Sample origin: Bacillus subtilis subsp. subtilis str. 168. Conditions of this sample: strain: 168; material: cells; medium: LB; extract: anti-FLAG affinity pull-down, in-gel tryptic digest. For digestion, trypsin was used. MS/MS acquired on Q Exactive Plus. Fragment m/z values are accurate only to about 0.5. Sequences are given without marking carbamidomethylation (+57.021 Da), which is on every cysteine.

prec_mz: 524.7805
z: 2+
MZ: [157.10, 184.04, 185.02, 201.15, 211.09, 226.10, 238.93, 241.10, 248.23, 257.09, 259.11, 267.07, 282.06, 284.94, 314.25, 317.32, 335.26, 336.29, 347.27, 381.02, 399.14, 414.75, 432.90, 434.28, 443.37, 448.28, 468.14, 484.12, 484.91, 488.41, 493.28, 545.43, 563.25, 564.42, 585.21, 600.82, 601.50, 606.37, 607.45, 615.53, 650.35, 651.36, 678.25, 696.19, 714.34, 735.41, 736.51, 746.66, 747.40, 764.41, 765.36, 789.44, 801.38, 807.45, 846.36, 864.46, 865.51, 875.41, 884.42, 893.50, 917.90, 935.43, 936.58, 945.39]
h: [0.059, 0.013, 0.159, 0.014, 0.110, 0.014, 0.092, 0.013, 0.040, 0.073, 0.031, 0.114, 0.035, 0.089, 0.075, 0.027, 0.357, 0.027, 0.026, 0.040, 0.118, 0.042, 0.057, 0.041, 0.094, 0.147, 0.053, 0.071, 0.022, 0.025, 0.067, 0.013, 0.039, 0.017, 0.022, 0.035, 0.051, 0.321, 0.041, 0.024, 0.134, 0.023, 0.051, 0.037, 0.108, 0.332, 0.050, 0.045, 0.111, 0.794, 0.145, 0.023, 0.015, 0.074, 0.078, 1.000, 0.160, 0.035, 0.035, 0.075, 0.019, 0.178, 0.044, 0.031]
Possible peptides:
* LAEQ[Deamidated]SALSTK: 99%
Precursor error: +1.6 ppm
Matched intensity: 52%
Bonds covered: 7 of 9
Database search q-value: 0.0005
Taxon: Bacillus subtilis
Neutral mass: 1047.546 Da
Residues the ladder does not order: S5-A6, T9-K10
Assigned peaks: 864.46 = y_8 | 335.26 = y_3 | 735.41 = y_7 | 606.37 = y_6 | 935.43 = y_9 | 865.51 = y_8 iso1 | 185.02 = b_2 | 448.28 = y_4 | 714.34 = b_7 | 443.37 = b_4 | 846.36 = y_8-H2O | 314.25 = b_3 | 157.10 = a_2 | 736.51 = y_7 iso1 | 936.58 = y_9 iso1 | 607.45 = y_6 iso1 | 248.23 = y_2 | 884.42 = b_9-H2O | 801.38 = b_8